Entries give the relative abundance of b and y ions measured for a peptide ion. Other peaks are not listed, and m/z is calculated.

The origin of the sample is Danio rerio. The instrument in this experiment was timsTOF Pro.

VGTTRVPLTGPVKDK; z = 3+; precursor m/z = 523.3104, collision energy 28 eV
258.145 37 b3
258.150 18 b5++
262.140 27 y2
293.682 22 y5++
307.685 20 b6++
322.192 23 y6++
356.211 47 b7++
372.716 27 y7++
390.235 82 y3
412.753 8 b8++
463.277 20 b9++
477.785 21 y9++
489.303 30 y4
515.294 34 b5
540.314 16 b11++
586.356 42 y5
605.369 19 y11++
614.362 80 b6
643.377 89 y6
655.893 42 y12++
706.417 53 y13++
711.409 31 b14++
711.415 17 b7
734.928 83 y14++
744.425 100 y7
824.499 39 b8
857.509 21 y8
925.547 25 b9
954.562 43 y9
982.568 12 b10
1079.621 4 b11

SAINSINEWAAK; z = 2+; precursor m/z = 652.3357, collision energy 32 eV
272.160 13 b3
289.187 61 y3
386.203 35 b4
473.235 33 b5
475.266 20 y4
586.320 52 b6
604.309 58 y5
700.362 19 b7
718.352 100 y6
831.436 52 y7
918.468 67 y8
1015.484 54 b9
1032.511 52 y9
1145.595 29 y10

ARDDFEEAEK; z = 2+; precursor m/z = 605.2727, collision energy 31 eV
276.155 6 y2
343.172 7 b3
347.193 8 y3
458.199 21 b4
476.235 15 y4
605.268 100 b5
605.278 43 y5
734.310 23 b6
752.346 8 y6
863.353 14 b7
867.373 3 y7
934.390 11 b8
982.400 6 y8
1063.433 3 b9
1138.501 2 y9

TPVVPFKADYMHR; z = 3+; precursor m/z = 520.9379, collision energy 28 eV
298.176 67 b3
312.178 68 y2
396.677 68 y6++
397.245 85 b4
443.218 17 y3
460.724 38 y7++
534.258 100 y8++
582.785 77 y9++
606.282 15 y4
632.319 70 y10++
641.366 85 b6
693.847 73 b12++
721.309 41 y5
792.346 32 y6
920.441 56 y7
1067.509 14 y8
1164.562 17 y9